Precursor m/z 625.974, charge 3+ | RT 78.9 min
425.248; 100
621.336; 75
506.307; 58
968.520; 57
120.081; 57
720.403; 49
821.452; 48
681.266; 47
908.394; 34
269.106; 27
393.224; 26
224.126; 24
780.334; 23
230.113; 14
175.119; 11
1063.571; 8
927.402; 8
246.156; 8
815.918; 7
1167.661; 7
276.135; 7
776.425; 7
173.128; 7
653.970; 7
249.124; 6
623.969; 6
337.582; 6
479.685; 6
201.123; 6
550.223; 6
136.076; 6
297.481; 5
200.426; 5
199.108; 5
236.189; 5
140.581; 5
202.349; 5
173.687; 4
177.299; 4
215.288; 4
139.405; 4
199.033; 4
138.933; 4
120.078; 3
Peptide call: MHGPEEVQFTVDLFAR - 0.99
Calculated monoisotopic mass: 1874.8985 Da | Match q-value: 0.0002 | Precursor neutral mass: 1874.900 Da | Order not shown by the fragments: M1-H2, G3-E6
Identified fragments: 120.081 = imm(F), 173.128 = int TV-CO, 175.119 = y1, 201.123 = int TV, 246.156 = y2, 249.124 = int FT, 269.106 = b2, 276.135 = int QF, 393.224 = y3, 506.307 = y4, 621.336 = y5, 681.266 = b6, 720.403 = y6, 780.334 = b7, 821.452 = y7, 908.394 = b8, 968.520 = y8

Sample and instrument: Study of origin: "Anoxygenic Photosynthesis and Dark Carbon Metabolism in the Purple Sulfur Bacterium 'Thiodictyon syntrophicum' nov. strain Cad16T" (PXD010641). Sample from Candidatus Thiodictyon syntrophicum str. Cad16. The peptides result from digestion with trypsin. The instrument in this experiment was Q Exactive; ions were fragmented by HCD.